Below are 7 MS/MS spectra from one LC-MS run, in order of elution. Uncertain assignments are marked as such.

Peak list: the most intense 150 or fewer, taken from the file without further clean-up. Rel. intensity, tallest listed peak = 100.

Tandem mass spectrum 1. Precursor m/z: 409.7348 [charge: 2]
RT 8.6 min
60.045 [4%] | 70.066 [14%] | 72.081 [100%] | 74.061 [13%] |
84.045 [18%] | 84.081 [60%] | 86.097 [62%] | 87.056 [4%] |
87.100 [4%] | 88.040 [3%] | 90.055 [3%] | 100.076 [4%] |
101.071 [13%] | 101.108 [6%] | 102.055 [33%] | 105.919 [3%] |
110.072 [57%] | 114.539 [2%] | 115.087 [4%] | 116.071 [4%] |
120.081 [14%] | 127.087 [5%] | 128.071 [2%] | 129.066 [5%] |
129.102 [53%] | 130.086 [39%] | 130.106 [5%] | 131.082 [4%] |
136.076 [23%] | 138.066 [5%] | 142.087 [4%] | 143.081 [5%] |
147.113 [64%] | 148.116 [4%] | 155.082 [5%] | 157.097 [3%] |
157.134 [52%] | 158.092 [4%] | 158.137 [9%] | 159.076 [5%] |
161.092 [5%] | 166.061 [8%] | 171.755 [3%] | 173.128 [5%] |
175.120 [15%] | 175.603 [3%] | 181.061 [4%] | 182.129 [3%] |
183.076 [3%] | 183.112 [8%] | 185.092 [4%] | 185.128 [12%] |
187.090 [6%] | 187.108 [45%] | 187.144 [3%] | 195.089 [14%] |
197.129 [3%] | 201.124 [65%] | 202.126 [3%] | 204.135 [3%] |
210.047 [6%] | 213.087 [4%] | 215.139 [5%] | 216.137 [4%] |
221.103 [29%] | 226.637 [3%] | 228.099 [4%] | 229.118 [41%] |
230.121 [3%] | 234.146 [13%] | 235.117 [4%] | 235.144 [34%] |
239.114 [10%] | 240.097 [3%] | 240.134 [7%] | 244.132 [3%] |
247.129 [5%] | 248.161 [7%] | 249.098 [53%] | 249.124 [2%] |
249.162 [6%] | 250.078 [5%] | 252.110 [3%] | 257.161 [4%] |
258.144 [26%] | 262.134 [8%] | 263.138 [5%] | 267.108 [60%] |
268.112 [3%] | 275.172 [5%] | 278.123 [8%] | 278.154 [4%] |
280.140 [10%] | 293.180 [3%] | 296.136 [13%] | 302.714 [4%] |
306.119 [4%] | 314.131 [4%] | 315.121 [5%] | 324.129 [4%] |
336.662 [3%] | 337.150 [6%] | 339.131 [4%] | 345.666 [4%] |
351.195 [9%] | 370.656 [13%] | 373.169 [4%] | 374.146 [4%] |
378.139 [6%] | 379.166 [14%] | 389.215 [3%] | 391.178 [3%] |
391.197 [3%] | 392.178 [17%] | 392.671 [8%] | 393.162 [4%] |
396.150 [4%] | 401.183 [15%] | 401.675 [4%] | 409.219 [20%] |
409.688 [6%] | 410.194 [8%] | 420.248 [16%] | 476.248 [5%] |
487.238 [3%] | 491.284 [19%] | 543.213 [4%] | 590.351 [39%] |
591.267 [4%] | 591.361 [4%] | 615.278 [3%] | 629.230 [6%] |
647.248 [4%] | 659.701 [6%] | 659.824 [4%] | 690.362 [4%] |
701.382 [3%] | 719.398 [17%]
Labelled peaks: imm S 60.05, imm V 72.08, imm E-H2O 84.05, imm K-NH3 84.08, imm K 101.11, imm E 102.06, y1-H2O 129.10, y1-NH3 130.09, y1-H2O iso1 130.11, y1 147.11, y1 iso1 148.12, a2 201.12, a2 iso1 202.13, y2-H2O 216.14, b2 229.12, b2 iso1 230.12, y2 234.15, y6-H2O 2+ 351.20, y3 420.25, y4 491.28, y5 590.35, y6-H2O 701.38, y6 719.40
Candidate: VEVAK[Carboxymethyl]SK
Certainty: more likely than not, 75%

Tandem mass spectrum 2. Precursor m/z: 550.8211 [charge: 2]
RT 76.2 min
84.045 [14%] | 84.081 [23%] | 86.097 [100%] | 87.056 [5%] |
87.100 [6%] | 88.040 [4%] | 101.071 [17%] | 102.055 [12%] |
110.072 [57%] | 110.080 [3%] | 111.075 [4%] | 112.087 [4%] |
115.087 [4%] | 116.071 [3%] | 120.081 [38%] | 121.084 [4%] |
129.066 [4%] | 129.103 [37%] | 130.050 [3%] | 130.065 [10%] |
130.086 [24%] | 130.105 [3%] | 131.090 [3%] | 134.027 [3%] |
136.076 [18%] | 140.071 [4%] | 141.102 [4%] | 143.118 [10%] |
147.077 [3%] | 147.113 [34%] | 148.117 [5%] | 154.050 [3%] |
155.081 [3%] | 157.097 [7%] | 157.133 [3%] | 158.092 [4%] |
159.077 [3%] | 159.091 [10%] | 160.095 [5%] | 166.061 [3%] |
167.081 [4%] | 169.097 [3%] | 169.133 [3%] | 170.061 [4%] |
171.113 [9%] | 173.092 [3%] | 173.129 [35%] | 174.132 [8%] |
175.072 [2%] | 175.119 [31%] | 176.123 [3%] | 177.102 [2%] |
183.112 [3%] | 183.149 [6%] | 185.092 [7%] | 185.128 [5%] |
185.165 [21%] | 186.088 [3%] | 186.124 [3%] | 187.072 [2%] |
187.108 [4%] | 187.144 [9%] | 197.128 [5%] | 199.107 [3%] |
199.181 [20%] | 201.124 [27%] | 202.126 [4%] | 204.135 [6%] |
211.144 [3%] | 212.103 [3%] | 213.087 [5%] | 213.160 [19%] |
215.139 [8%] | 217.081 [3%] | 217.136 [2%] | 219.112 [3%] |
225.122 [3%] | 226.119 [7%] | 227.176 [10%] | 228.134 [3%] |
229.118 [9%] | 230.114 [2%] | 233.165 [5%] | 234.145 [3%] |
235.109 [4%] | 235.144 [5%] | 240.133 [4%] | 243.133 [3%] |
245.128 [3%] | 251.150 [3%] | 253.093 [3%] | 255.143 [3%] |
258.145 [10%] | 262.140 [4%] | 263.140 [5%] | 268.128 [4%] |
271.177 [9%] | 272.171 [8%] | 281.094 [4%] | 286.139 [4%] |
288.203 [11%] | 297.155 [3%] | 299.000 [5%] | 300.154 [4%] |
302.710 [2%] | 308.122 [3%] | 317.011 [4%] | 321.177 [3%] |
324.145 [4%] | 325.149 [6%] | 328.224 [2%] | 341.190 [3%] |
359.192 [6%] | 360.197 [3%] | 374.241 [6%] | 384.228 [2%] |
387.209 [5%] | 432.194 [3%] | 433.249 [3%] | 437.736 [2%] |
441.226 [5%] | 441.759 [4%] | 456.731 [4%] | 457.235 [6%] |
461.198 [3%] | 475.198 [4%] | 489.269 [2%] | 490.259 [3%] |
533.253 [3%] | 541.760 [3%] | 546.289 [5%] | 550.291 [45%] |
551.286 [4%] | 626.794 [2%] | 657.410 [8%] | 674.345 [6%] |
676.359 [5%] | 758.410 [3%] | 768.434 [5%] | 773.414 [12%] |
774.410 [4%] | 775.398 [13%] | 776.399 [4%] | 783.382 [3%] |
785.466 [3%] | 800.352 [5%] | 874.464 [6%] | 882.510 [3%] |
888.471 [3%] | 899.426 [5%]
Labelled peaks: imm K-NH3 84.08, imm L/I 86.10, imm L/I iso1 87.10, y1-H2O 129.10, y1-NH3 130.09, y1-NH3 iso1 131.09, y1 147.11, y1 iso1 148.12, a2 185.17, internal-GAG 186.09, y2-H2O 186.12, y2-NH3 187.11, y2 204.14, internal-TGA-H2O 212.10, b2 213.16, internal-GLG 228.13, internal-TGA 230.11, internal-N[Deamidated]GL 286.14, internal-LIT 328.22, y4 374.24, y5 489.27, y6 546.29, y8 674.35, y9 775.40, y9 iso1 776.40, y10 888.47
Candidate: VLITGAGN[Deamidated]GLGK
Certainty: almost certain, 98%

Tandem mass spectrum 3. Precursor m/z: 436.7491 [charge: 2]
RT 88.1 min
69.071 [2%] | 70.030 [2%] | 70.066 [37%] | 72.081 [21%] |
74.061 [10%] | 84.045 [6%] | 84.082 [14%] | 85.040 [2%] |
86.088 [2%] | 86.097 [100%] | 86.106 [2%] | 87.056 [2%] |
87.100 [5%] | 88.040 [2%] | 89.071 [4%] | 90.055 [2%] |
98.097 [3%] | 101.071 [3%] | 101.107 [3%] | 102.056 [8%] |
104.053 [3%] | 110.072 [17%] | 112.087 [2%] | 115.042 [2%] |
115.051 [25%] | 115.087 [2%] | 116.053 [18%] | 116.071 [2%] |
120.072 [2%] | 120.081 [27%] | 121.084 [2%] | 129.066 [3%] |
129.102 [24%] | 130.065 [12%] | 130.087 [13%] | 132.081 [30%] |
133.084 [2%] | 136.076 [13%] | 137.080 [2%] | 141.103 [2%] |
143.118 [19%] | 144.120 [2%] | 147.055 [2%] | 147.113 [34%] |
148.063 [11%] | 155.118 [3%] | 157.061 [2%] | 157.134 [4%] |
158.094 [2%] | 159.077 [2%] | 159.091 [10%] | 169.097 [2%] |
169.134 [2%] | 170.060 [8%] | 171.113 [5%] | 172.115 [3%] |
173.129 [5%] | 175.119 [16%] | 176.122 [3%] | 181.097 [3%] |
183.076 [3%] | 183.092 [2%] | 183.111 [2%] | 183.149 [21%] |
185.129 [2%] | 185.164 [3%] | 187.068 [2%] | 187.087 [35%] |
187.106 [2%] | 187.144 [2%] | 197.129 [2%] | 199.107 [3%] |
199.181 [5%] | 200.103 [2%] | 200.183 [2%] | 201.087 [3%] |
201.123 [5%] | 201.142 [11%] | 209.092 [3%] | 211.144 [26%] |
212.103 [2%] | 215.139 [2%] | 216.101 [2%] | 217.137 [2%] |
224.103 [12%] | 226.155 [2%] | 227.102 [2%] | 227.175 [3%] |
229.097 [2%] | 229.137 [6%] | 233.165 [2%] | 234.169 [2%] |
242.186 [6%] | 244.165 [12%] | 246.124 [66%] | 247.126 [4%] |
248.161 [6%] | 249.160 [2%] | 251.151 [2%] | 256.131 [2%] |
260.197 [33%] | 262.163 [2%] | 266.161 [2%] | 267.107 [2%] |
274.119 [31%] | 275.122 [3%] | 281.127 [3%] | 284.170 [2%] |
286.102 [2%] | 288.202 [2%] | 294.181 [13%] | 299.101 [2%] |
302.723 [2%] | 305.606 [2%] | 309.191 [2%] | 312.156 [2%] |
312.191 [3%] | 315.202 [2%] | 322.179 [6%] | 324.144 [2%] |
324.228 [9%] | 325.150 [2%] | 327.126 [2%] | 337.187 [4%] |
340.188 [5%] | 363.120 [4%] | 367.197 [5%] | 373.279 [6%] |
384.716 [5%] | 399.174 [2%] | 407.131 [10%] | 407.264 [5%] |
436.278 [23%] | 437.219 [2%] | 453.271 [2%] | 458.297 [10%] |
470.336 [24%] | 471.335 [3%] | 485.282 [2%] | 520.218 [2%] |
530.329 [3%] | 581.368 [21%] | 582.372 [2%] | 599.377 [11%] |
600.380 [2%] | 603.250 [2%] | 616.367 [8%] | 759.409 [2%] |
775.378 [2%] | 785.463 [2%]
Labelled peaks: imm P 70.07, imm E-H2O 84.05, imm K-NH3 84.08, imm L/I 86.10, imm L/I iso1 87.10, imm K 101.11, imm E 102.06, y1-H2O 129.10, y1-NH3 130.09, y1 147.11, y2-H2O 242.19, y2 260.20, b2 274.12, b2 iso1 275.12, internal-EPI-H2O 322.18, internal-PIL 324.23, internal-EPI 340.19, y3 373.28, internal-EPIL 453.27, y4 470.34, y4 iso1 471.34, y5-H2O 581.37, y5-H2O iso1 582.37, y5 599.38, y5 iso1 600.38, y6 759.41
Candidate: LC[Carbamidomethyl]EPILK
Certainty: more likely than not, 80%
Other possibilities: SWEPILK (less likely, 10%)
The fragments do not clearly separate these candidates.

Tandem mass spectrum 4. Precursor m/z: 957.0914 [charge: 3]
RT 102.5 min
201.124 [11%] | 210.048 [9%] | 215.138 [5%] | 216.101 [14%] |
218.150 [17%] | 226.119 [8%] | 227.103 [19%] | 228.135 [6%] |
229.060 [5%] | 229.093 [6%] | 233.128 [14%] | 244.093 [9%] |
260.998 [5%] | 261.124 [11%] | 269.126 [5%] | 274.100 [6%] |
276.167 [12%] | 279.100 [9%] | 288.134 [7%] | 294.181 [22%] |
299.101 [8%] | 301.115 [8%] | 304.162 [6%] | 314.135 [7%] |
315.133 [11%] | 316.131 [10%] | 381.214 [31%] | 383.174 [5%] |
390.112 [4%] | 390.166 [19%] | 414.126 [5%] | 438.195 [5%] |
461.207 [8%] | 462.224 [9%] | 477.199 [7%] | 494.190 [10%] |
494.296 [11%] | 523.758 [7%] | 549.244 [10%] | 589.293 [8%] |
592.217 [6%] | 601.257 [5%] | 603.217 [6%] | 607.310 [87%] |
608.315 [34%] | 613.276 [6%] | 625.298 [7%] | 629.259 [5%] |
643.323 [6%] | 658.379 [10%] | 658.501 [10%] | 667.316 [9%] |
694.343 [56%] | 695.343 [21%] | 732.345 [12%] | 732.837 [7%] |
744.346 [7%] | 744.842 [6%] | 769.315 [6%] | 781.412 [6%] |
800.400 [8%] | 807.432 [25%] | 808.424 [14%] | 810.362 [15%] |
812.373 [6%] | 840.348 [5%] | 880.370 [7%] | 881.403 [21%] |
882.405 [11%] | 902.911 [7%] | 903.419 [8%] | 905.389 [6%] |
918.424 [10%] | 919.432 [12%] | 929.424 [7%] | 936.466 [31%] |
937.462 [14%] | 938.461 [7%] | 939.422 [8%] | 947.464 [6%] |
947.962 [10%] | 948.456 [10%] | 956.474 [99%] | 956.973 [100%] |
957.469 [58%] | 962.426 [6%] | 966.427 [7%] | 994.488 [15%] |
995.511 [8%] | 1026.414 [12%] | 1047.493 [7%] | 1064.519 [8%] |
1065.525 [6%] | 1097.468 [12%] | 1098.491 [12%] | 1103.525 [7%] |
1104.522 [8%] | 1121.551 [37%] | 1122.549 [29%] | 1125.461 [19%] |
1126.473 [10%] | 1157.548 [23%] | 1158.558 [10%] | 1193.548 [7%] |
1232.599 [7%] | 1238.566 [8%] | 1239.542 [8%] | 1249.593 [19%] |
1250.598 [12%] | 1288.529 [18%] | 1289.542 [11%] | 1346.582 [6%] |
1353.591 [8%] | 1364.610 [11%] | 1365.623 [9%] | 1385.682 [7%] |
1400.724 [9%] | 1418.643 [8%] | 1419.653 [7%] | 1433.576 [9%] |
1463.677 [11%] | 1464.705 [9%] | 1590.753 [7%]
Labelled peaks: y2-NH3 201.12, y2 218.15, internal-PE 227.10, internal-ADG 244.09, internal-DY 279.10, a2 288.13, internal-DGAG 301.12, y5 2+ 304.16, internal-SPE 314.14, internal-GQE 315.13, b2 316.13, y3 381.21, internal-PEY 390.17, internal-PEYA 461.21, internal-SPEY 477.20, y9-H2O 2+ 523.76, y5-H2O 589.29, y5 607.31, y5 iso1 608.32, y12 2+ 625.30, y6 694.34, y6 iso1 695.34, y7 807.43, y8-NH3 919.43, y8 936.47, y8 iso1 937.46, y8 iso2 938.46, b7 1026.41, y9-NH3 1047.49, y9 1064.52, y9 iso1 1065.53, a8 1097.47, y10-H2O 1103.53, y10-NH3 1104.52, y10 1121.55, y10 iso1 1122.55, b8 1125.46, b8 iso1 1126.47, y12-NH3 1232.60, y12 1249.59, y12 iso1 1250.60, b9 1288.53, b9 iso1 1289.54, y13 1364.61, y13 iso1 1365.62, y14-NH3 1418.64, y14-NH3 iso1 1419.65
Candidate: WEDYREM[Oxidation]VYGSADGAGQELSPEYAK at M+2
Certainty: almost certain, 98%

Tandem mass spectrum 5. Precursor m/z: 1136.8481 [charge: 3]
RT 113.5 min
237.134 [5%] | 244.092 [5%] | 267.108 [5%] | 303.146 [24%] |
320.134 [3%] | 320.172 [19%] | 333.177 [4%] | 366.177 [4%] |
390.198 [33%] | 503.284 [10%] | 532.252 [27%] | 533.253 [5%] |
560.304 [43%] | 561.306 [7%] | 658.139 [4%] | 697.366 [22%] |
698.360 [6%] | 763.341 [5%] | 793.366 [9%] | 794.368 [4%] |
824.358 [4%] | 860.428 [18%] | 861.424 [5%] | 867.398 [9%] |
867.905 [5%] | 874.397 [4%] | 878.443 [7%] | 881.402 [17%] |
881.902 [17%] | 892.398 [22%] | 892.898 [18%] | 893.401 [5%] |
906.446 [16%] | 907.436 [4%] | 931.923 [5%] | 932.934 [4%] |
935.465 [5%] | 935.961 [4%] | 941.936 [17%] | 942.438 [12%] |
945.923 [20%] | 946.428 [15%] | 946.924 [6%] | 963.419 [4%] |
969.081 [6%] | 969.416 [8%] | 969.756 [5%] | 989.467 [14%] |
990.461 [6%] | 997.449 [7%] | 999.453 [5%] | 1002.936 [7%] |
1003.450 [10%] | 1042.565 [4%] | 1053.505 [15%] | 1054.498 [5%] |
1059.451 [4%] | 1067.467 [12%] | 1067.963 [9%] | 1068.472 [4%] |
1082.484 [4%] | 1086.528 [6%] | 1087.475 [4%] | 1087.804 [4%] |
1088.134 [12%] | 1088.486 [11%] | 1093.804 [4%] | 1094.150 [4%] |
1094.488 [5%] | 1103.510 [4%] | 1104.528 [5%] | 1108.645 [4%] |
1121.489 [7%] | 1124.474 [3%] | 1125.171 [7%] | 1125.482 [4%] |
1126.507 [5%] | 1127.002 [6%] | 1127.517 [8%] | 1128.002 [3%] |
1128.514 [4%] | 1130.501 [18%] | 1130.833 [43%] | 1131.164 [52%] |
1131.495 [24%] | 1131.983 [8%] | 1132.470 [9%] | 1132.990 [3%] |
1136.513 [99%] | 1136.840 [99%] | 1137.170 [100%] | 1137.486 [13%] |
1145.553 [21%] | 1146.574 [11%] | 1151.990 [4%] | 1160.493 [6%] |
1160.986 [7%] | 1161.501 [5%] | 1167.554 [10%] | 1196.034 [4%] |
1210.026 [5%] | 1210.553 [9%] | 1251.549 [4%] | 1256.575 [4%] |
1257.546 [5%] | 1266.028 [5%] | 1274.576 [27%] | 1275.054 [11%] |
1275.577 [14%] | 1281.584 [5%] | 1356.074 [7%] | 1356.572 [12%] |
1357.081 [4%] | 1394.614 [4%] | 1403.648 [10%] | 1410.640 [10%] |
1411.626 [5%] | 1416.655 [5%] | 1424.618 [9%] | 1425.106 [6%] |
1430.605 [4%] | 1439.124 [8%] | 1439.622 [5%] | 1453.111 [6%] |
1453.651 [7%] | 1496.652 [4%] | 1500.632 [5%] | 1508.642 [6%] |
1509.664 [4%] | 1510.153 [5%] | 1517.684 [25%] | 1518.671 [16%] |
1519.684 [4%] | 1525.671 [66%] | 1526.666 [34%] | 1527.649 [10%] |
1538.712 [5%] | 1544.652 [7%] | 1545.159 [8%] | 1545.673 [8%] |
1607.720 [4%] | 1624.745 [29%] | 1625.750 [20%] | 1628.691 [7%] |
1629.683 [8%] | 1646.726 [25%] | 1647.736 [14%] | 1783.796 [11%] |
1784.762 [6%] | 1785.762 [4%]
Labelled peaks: internal-VH 237.13, internal-NE 244.09, internal-HE 267.11, b2-NH3 303.15, b2 320.17, y3 333.18, internal-VHE 366.18, y4 390.20, y5 503.28, b4 532.25, b4 iso1 533.25, y6 560.30, y6 iso1 561.31, y7 697.37, b12 2+ 763.34, b6 793.37, b6 iso1 794.37, y8 860.43, y8 iso1 861.42, b14 2+ 881.40, b14 2+ iso1 881.90, y16 2+ 892.40, y16 2+ iso1 892.90, y16 2+ iso2 893.40, b7 906.45, y17 2+ 941.94, y17 2+ iso1 942.44, b15 2+ 945.92, b15 2+ iso1 946.43, b15 2+ iso2 946.92, y9 989.47, y18 2+ 999.45, b16 2+ 1002.94, b8 1053.51, b17 2+ 1067.47, b17 2+ iso1 1067.96, b17 2+ iso2 1068.47, parent-H2O 3+ 1130.50, parent-NH3 3+ 1130.83, parent-NH3 3+ iso1 1131.16, parent-NH3 3+ iso2 1131.50, parent 3+ 1136.51, parent 3+ iso1 1136.84, parent 3+ iso2 1137.17, y11 1145.55, b19-NH3 2+ 1151.99, b19 2+ 1160.49, b19 2+ iso1 1160.99, b9 1167.55, b20 2+ 1210.03, y22 2+ 1251.55, y12-H2O 1256.58, b21-NH3 2+ 1266.03, y12 1274.58, y12 iso1 1275.58, b10 1281.58, b22 2+ 1356.07, y24-NH3 2+ 1356.57, y24-NH3 2+ iso1 1357.08, y13 1403.65, b11 1410.64, b23 2+ 1424.62, b24 2+ 1453.11, y14-NH3 1500.63, b12-NH3 1508.64, b25 2+ 1509.66, b25 2+ iso1 1510.15, y14 1517.68, b12 1525.67, b12 iso1 1526.67, y27 2+ 1544.65, y27 2+ iso1 1545.16, y27 2+ iso2 1545.67, b13-NH3 1607.72, b13 1624.75, b13 iso1 1625.75, y15-H2O 1628.69, y15-NH3 1629.68, y15 1646.73, y15 iso1 1647.74, y16 1783.80
Candidate: YRPDFNIFNNEDVHENEEGVEYHGIGGEK at M+1
Certainty: almost certain, 99%

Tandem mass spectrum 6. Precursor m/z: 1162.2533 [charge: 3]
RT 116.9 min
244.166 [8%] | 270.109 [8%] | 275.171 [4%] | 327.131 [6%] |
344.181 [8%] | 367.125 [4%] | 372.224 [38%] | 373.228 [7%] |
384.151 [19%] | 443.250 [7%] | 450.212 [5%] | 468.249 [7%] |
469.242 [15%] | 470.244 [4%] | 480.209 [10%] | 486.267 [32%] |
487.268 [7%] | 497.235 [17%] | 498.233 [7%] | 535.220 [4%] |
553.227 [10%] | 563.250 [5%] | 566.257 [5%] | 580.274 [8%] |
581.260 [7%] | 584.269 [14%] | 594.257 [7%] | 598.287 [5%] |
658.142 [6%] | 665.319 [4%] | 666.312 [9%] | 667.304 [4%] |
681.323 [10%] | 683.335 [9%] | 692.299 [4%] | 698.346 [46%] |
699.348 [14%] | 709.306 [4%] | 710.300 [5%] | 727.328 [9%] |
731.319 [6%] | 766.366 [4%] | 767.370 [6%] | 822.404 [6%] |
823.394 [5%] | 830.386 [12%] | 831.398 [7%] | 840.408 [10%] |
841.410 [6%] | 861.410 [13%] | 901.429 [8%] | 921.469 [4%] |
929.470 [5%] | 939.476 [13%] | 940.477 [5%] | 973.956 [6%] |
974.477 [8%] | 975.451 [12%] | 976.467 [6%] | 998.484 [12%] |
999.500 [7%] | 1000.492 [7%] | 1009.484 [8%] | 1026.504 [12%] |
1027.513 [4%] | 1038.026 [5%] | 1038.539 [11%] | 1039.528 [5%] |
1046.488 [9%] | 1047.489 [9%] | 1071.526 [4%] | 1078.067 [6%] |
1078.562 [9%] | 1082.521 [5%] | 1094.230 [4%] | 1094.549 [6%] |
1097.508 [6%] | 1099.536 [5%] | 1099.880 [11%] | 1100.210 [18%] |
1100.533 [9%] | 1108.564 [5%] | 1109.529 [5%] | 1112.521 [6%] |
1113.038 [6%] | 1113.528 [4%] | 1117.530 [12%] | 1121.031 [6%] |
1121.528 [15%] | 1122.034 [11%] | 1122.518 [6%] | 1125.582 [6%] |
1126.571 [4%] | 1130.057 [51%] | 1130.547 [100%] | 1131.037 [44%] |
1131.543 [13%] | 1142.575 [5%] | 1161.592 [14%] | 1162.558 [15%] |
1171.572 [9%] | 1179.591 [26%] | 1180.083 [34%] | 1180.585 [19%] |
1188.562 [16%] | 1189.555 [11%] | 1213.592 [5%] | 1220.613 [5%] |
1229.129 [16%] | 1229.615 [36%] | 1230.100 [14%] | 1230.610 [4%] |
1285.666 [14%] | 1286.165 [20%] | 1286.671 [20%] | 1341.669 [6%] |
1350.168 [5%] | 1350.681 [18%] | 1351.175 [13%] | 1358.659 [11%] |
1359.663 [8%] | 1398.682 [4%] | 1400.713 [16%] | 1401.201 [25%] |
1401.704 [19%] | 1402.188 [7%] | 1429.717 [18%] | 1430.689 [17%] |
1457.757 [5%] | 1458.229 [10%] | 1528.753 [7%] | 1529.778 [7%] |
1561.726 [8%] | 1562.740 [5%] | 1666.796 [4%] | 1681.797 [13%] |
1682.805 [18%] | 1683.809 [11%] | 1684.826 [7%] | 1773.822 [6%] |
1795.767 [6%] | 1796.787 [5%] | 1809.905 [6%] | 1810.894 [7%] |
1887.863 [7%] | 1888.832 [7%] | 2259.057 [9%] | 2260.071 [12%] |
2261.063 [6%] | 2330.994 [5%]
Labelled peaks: internal-PDG 270.11, y2 275.17, internal-PDN 327.13, internal-LTE 344.18, y3 372.22, y3 iso1 373.23, internal-PDGN 384.15, internal-TEIV 443.25, internal-PSGAH 450.21, y4-NH3 469.24, y4-NH3 iso1 470.24, y4 486.27, y4 iso1 487.27, internal-PDGNL 497.24, b6-NH3 553.23, y5-NH3 584.27, internal-PDGNLT 598.29, b7-H2O 665.32, b7-NH3 666.31, y6-NH3 681.32, b7 683.34, y6 698.35, y6 iso1 699.35, b8-H2O 766.37, b8-NH3 767.37, y7 861.41, y8 975.45, y20 2+ 1009.48, b10 1026.50, b10 iso1 1027.51, y21 2+ 1038.03, y9 1046.49, y9 iso1 1047.49, b23-H2O 2+ 1082.52, y10-H2O 1099.54, y10-H2O iso1 1100.53, b11-NH3 1108.56, y10 1117.53, y23-H2O 2+ 1121.03, y23-NH3 2+ 1121.53, y23-NH3 2+ iso1 1122.03, b11 1125.58, y23 2+ 1130.06, y24 2+ 1179.59, y24 2+ iso1 1180.08, y24 2+ iso2 1180.59, y11 1188.56, y11 iso1 1189.56, y25-NH3 2+ 1220.61, y25 2+ 1229.13, y26 2+ 1285.67, y26 2+ iso1 1286.17, y26 2+ iso2 1286.67, y13-NH3 1341.67, y27 2+ 1350.17, y27 2+ iso1 1350.68, y27 2+ iso2 1351.18, y13 1358.66, y13 iso1 1359.66, y28 2+ 1400.71, y14 1429.72, y15 1528.75, y18 1809.91, y18 iso1 1810.89, y23 2259.06, y23 iso1 2260.07, y23 iso2 2261.06
Candidate: VSPDGNLTEIVVPSGAHGSHVAGIAAANYPDNPQK at M+2
Certainty: almost certain, 99%

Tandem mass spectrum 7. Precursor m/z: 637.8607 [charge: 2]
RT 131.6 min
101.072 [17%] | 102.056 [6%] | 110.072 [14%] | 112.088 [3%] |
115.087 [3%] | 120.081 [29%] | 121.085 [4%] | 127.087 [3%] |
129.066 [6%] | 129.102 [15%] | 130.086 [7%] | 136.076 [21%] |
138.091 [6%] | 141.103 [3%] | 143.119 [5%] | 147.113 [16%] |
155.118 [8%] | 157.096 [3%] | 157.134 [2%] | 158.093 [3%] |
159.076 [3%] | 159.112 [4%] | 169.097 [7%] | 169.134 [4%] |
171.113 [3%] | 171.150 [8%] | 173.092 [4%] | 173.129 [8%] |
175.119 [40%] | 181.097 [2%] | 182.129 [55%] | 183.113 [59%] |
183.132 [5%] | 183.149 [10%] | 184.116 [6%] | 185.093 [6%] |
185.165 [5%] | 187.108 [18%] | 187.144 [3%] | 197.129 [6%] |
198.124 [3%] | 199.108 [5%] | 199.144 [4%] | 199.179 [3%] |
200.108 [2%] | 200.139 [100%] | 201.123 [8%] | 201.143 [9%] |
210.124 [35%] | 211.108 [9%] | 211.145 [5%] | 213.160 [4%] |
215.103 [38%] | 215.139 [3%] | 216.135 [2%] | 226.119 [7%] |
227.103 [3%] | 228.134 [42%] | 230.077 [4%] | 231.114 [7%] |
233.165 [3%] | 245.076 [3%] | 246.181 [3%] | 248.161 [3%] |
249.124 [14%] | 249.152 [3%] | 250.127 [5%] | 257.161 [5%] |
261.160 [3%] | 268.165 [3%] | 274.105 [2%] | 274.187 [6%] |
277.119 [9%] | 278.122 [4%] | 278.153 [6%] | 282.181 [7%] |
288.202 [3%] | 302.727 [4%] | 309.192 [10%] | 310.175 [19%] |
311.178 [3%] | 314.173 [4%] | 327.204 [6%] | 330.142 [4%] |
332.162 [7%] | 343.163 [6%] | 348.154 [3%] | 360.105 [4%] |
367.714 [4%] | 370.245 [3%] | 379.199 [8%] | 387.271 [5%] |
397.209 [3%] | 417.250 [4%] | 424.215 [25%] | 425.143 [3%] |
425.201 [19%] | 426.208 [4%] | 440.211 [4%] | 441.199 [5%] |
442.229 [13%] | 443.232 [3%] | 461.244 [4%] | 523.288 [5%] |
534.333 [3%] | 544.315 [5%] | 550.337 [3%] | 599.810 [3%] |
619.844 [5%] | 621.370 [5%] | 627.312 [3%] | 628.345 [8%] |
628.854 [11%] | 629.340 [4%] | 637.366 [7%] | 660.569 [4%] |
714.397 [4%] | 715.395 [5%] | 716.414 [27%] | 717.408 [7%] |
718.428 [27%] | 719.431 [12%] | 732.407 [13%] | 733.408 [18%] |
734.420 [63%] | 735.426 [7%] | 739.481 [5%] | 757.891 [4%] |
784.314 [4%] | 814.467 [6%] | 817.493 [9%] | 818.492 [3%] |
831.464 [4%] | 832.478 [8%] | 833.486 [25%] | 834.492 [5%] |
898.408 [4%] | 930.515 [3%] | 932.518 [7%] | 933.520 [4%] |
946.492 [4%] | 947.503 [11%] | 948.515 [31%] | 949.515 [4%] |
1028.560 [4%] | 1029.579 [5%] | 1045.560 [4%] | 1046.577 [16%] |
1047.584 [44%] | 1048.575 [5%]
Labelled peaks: a1 101.07, imm R-NH3 112.09, imm F 120.08, imm F iso1 121.09, y1-NH3 158.09, internal-VV-CO 171.15, y1 175.12, internal-IV-CO 185.17, internal-VD-CO 187.11, internal-VV 199.14, a2 200.14, a2 iso1 201.14, b2-H2O 210.12, b2-NH3 211.11, internal-IV 213.16, internal-VD 215.10, b2 228.13, internal-FI-CO 233.17, y2-NH3 257.16, internal-FI 261.16, y2 274.19, b3-H2O 309.19, b3-NH3 310.18, b3-NH3 iso1 311.18, internal-VVD 314.17, b3 327.20, internal-P[Oxidation]SF 348.15, y6 2+ 367.71, y3-NH3 370.25, y3 387.27, y7 2+ 417.25, b4-H2O 424.22, b4-NH3 425.20, b4-NH3 iso1 426.21, b4 442.23, b4 iso1 443.23, b5-H2O 523.29, y5 621.37, parent-H2O 2+ 628.85, parent-NH3 2+ 629.34, y6-H2O 716.41, y6 734.42, y6 iso1 735.43, y7 833.49, y7 iso1 834.49, y8 948.52, y8 iso1 949.52, y9-H2O 1029.58, y9 1047.58
Candidate: QVVDVP[Oxidation]SFIVR
Certainty: highly likely, 90%

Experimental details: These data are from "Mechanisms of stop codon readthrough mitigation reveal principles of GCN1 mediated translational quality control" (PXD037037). Species in the dataset: Caenorhabditis elegans and Homo sapiens. Proteolysis was carried out with trypsin. How were the spectra acquired? On Q Exactive HF, using HCD.